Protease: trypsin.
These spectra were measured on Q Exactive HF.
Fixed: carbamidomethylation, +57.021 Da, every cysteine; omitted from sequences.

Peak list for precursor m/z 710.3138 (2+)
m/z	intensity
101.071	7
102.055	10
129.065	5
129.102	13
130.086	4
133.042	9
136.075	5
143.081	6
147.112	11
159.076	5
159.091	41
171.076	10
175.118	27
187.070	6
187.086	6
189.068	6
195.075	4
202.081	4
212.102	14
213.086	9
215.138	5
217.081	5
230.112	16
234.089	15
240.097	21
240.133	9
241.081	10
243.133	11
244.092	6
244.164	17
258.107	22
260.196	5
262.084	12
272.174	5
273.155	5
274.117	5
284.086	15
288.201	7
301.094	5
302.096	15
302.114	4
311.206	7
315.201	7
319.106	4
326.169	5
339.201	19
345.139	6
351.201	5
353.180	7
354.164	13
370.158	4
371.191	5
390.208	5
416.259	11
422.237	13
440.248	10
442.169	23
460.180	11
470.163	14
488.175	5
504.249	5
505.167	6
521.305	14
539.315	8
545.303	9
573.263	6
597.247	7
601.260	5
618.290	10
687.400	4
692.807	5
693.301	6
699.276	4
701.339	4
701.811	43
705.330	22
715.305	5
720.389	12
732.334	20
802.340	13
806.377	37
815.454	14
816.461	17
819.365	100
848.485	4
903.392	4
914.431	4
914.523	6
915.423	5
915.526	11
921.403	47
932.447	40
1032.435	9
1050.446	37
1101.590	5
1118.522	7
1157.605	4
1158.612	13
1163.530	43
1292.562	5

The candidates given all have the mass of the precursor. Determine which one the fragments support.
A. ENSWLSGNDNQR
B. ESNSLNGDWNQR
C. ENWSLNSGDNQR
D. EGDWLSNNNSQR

Answer: D
Matched b and y ions: 2 for A, 2 for B, 2 for C and 13 for D.

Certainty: near certain
Peaks accounted for:
819.365 → y_7
159.091 → W immonium
932.447 → y_8
175.118 → y_1
732.334 → y_6
302.096 → b_3
284.086 → b_3-H2O
470.163 → b_4-H2O
802.340 → b_7
460.180 → a_4
618.290 → y_5
102.055 → a_1
101.071 → Q immonium
1118.522 → y_9
573.263 → a_5
187.070 → b_2
390.208 → y_3
715.305 → y_6-NH3
488.175 → b_4
915.423 → y_8-NH3
504.249 → y_4
159.076 → a_2
601.260 → b_5
914.431 → y_8-H2O